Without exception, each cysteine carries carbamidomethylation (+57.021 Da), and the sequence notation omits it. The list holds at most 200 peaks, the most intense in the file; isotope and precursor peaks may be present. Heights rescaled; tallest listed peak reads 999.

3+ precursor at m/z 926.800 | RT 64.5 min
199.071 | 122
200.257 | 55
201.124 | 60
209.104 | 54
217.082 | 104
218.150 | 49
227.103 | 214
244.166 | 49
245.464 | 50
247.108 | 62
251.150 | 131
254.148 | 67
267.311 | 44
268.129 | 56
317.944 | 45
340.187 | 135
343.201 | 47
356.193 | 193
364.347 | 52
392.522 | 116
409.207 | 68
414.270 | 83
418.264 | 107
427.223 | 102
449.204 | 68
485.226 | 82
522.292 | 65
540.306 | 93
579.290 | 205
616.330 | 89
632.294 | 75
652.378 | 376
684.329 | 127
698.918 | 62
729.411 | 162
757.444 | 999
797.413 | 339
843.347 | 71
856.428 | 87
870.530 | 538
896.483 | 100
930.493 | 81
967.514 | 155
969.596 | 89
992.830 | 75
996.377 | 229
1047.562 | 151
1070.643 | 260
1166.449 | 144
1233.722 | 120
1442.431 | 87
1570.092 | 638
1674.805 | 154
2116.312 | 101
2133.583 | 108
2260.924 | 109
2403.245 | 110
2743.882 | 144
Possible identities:
* KALTSDIGGSSSTTQFTEAVLEQAHIS - fairly high
Cleavages seen: 12 of 26
Source protein: Isocitrate dehydrogenase [NAD] subunit, mitochondrial (A0A3Q0KCX7)
Location: 346-372
Neutral mass: 2777.378 Da
Residues whose order the peaks leave open: K1-T4, G8-S10, T13-E18, E22-Q23, H25-S27
Interpreted peaks: 201.124 is y2-18, 251.150 is b5^2, 356.193 is y3, 414.270 is b4, 427.223 is y4, 449.204 is internal FTEA, 616.330 is b6, 684.329 is y6, 729.411 is b7, 797.413 is y7, 896.483 is y8, 930.493 is b10, 967.514 is y9, 1674.805 is y15

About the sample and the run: Derived from Schistosoma mansoni. Recorded for this sample: material: esophageal fragment; time: adult, 45 days after mouse infection. Proteolytic enzyme: trypsin.